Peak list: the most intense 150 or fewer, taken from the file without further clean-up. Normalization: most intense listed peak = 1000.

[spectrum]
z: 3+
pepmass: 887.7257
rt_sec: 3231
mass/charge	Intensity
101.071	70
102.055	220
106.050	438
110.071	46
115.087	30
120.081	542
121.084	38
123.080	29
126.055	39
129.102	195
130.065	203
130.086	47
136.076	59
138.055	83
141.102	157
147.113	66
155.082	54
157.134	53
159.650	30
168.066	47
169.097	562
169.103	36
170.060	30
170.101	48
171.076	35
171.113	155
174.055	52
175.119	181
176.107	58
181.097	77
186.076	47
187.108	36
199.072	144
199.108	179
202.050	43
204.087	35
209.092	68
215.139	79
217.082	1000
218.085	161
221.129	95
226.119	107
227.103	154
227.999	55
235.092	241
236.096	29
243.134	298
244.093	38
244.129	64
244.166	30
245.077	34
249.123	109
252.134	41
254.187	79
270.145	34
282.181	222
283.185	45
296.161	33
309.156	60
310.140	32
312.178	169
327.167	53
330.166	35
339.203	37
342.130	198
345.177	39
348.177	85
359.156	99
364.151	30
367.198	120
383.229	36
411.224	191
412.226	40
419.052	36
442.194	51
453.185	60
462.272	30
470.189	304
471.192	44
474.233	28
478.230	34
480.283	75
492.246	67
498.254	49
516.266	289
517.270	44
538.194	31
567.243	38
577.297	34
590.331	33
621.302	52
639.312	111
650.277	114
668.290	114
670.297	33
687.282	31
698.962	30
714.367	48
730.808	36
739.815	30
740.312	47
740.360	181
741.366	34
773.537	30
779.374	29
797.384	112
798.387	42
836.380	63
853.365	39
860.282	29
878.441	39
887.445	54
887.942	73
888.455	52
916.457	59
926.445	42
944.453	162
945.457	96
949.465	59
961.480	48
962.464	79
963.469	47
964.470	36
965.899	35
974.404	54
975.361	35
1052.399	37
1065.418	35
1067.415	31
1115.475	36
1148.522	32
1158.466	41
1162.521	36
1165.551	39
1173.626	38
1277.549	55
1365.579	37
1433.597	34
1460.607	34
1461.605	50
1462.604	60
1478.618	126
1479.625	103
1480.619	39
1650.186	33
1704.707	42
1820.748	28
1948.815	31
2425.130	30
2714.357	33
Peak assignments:
  106.050 y1 +S
  235.092 y2 +E
  348.177 y3 +I
  516.266 y5 +PA
  714.367 y7 +PT
  249.123 b2 +FT
  364.151 b3 +D
  492.246 b4 +K
  639.312 b5 +F
  740.360 b6 +T
  797.384 b7 +G
  944.453 b8 +F
  1162.521 b9 +W[Dioxidation]
  1277.549 b10 +D
  1478.618 b12 +SN
  739.815 b12++
  1704.707 b14 +PE
  974.404 b16++ +DQ
  217.082 y2-H2O
  330.166 y3-H2O
  498.254 y5-H2O
  474.233 b4-H2O
  621.302 b5-H2O
  779.374 b7-H2O
  926.445 b8-H2O
  1460.607 b12-H2O
  1461.605 b12-NH3
  730.808 b12-H2O++
  965.899 b16-NH3++
  221.129 a2
  916.457 a8
  252.134 internal TPA-H2O
  270.145 internal TPA
  282.181 internal PAI
  296.161 internal PTP
  309.156 internal QPT-H2O
  327.167 internal QPT
  342.130 internal PED
  345.177 internal TDK
  367.198 internal PTPA
  383.229 internal TPAI
  411.224 internal PAIE
  442.194 internal DQPT
  470.189 internal PEDQ
  480.283 internal PTPAI
  538.194 internal GFW[Dioxidation]D
  567.243 internal PEDQP
  668.290 internal PEDQPT
  101.071 Q immonium
  102.055 E immonium
  120.081 F immonium
  121.084 F immonium iso1
  218.085 y2-H2O iso1
  236.096 y2 iso1
  283.185 internal PAI iso1
  412.226 internal PAIE iso1
  471.192 internal PEDQ iso1
  517.270 y5 iso1
  740.312 b12++ iso1
  741.366 b6 iso1
  798.387 b7 iso1
  945.457 b8 iso1
  1462.604 b12-NH3 iso1
  1479.625 b12 iso1
  1480.619 b12 iso2
Proposed peptide: FTDKFTGFW[Dioxidation]DSNPEDQPTPAIES
P(correct): 0.90
Modifications: dioxidation on W9
Theoretical neutral mass: 2660.1555 Da
Precursor error: -0.1 ppm
Explained intensity: 55%
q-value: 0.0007
Protein: Apolipoprotein C-III (Apoc3, P33622)
Protein positions: 77-99
Residues whose order the peaks leave open: F1-T2, S11-N12, P13-E14, D15-Q16, P17-T18, P19-A20

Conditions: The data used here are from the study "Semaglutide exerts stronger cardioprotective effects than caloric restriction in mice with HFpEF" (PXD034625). This one is from Mus musculus. Experimental condition: material: blood plasma. Proteolysis: trypsin. Fragmentation: HCD.